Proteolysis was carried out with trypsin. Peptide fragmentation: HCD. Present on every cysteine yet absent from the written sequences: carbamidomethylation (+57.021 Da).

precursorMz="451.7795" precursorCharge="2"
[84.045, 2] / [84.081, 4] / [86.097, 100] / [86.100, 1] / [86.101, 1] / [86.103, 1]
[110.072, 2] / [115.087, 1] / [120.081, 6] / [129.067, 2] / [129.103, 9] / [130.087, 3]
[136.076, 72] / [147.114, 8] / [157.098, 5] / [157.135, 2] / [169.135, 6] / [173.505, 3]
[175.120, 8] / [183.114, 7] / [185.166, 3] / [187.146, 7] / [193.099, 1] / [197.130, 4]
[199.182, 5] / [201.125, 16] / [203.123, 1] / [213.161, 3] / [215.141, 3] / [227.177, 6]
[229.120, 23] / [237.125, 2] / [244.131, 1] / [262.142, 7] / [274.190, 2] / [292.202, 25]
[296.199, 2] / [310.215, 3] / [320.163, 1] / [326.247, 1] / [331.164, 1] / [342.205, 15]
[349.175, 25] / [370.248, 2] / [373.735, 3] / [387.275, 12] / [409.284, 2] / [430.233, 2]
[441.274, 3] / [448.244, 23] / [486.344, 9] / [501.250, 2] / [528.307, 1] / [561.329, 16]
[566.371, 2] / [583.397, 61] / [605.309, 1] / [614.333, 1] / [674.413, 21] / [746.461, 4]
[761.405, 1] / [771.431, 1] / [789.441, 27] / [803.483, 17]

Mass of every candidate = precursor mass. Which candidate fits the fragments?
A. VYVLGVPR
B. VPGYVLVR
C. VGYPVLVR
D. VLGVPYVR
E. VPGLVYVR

The answer is VGYPVLVR, option C. Matched b and y ions: 2 for A, 6 for B, 11 for C, 4 for D and 4 for E.

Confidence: 0.99
Assigned peaks: {"86.097": "Imm-L/I", "129.103": "a2+", "136.076": "Imm-Y", "157.098": "b2+", "169.135": "int. PV-CO", "175.120": "y1+", "185.166": "int. VL-CO", "197.130": "int. PV", "213.161": "int. VL", "274.190": "y2+", "292.202": "y5++", "310.215": "int. PVL", "320.163": "b3+", "370.248": "y3-NH3+", "373.735": "y6++", "387.275": "y3+", "409.284": "int. PVLV", "486.344": "y4+", "566.371": "y5-NH3+", "583.397": "y5+", "746.461": "y6+", "803.483": "y7+"}